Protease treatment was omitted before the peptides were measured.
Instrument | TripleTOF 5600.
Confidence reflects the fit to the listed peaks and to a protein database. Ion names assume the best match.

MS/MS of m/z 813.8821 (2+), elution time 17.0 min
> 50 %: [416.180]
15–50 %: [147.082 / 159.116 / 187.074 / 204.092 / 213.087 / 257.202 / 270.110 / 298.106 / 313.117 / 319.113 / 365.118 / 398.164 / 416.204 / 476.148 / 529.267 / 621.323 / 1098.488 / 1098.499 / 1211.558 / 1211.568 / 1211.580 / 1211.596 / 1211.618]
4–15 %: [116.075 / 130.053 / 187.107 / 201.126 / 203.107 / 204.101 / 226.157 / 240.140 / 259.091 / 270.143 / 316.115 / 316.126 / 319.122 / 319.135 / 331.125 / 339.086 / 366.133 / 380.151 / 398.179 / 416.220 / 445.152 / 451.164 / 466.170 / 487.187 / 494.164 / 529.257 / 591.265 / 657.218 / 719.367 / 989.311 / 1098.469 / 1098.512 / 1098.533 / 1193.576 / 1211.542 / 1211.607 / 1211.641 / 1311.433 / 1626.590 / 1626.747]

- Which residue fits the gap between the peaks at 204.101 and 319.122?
  Gap of 115.021 observed, consistent with residue mass 115.027 for aspartate (D).

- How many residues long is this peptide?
  Number of residues: 15.

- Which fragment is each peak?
  y1: 147.082
y2: 204.101
y3: 319.122
y4: 416.180
y5: 529.257
b6: 591.265
b7: 719.367
b10: 1098.499
b11: 1211.580
y1-NH3: 130.053
y2-NH3: 187.074
y4-H2O: 398.164
b4-H2O: 331.125
b11-H2O: 1193.576
prec: 1626.747
internal PDG: 270.110
internal SYE: 380.151

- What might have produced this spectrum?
  SSSSLEKSYELPDGQ [high, 99%]

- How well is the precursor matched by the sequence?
  The error is +4.7 ppm relative to the theoretical m/z of 813.8783.

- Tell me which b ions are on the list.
  b6, b7, b10 and b11.